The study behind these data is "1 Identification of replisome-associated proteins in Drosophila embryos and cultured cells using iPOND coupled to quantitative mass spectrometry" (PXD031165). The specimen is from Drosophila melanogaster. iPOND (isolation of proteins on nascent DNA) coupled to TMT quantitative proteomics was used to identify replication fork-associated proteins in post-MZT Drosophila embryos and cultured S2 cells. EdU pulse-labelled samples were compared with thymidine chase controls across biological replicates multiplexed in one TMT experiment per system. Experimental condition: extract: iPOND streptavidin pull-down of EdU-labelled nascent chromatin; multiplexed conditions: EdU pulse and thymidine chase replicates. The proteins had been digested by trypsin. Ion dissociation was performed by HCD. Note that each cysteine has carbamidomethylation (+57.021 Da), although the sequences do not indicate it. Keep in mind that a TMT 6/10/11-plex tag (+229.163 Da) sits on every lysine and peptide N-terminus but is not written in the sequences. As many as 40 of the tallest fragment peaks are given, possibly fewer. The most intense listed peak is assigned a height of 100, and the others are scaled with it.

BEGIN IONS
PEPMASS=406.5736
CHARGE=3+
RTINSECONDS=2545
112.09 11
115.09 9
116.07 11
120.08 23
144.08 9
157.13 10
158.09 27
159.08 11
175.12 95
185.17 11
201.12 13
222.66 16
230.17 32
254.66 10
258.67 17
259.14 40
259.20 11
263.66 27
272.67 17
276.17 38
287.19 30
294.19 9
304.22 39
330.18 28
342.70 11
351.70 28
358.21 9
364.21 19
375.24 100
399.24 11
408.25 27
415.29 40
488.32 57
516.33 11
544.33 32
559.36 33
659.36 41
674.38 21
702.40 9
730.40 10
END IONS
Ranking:
1. SLNDAISLR - very high
Chemical formula: C49[13C]4H93N14[15N]O17
Mass error: +0.9 ppm
Intensity explained: 50%
Bond coverage: 5 of 8
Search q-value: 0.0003
Measured neutral mass: 1216.699 Da
Order not shown by the fragments: S1-N3, S7-L8
Peak labels:
| m/z | ion |
|---|---|
| 112.09 | imm R-NH3 |
| 158.09 | y1-NH3 |
| 175.12 | y1 |
| 201.12 | int(IS) |
| 230.17 | intact tag |
| 358.21 | y3-NH3 |
| 375.24 | y3 |
| 488.32 | y4 |
| 516.33 | a3 |
| 544.33 | b3 |
| 559.36 | y5 |
| 659.36 | b4 |
| 674.38 | y6 |
| 702.40 | a5 |
| 730.40 | b5 |